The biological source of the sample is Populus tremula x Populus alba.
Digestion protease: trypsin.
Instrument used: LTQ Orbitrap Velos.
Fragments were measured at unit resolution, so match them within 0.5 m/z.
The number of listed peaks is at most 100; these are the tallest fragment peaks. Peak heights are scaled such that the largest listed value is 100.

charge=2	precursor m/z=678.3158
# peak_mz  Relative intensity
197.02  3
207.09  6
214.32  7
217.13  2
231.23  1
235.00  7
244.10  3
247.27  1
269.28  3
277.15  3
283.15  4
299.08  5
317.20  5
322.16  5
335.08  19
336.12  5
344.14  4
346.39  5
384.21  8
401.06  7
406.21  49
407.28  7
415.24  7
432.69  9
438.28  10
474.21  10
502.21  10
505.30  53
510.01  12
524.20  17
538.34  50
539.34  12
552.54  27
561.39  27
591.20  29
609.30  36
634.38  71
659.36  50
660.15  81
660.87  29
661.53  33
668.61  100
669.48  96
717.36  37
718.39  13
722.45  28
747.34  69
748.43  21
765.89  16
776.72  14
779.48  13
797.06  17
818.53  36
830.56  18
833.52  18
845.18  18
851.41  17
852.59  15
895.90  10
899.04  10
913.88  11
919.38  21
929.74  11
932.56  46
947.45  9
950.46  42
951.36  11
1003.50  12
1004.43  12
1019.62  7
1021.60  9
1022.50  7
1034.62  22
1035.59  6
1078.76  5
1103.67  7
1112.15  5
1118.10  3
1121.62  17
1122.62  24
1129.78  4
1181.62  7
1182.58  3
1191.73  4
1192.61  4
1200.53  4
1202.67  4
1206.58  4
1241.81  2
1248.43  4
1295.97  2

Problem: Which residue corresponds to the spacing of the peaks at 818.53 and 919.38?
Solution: Gap of 100.85 observed, consistent with residue mass 101.05 for threonine (T).

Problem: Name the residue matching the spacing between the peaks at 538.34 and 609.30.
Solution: Taking the difference yields 70.96, in agreement with alanine (A), residue mass 71.04.

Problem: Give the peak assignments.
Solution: 207.09 [a2]; 217.13 [b2-H2O]; 235.00 [b2]; 317.20 [y2-H2O]; 322.16 [b3]; 335.08 [y2]; 406.21 [y3]; 407.28 [y3 M+1]; 505.30 [y4]; 538.34 [b5]; 539.34 [b5 M+1]; 561.39 [y10 2+]; 591.20 [b6-H2O]; 609.30 [b6]; 634.38 [y5]; 722.45 [b7]; 747.34 [y6]; 748.43 [y6 M+1]; 818.53 [y7]; 833.52 [b8-H2O]; 851.41 [b8]; 919.38 [y8]; 932.56 [b9-H2O]; 950.46 [b9]; 951.36 [b9 M+1]; 1003.50 [b10-H2O]; 1021.60 [b10]; 1034.62 [y9]; 1035.59 [y9 M+1]; 1103.67 [y10-H2O]; 1121.62 [y10]; 1181.62 [b11]; 1182.58 [b11 M+1]

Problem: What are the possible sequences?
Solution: SFSDTALEVAC[Carbamidomethyl]R, probability 99%

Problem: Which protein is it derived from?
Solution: CSC1-like protein ERD4 (POPTR_001G358300, B9GJG0, Populus trichocarpa), residues 669 to 680; the same sequence is also encoded elsewhere (other genes: 2).

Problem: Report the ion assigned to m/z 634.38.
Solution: You are looking at y5 at m/z 634.38, which corresponds to the last 5 residues (EVACR), charge 1+.

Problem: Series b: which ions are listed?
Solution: b2, b3, b5, b6, b7, b8, b9, b10 and b11.

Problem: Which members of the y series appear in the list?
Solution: y2, y3, y4, y5, y6, y7, y8, y9 and y10.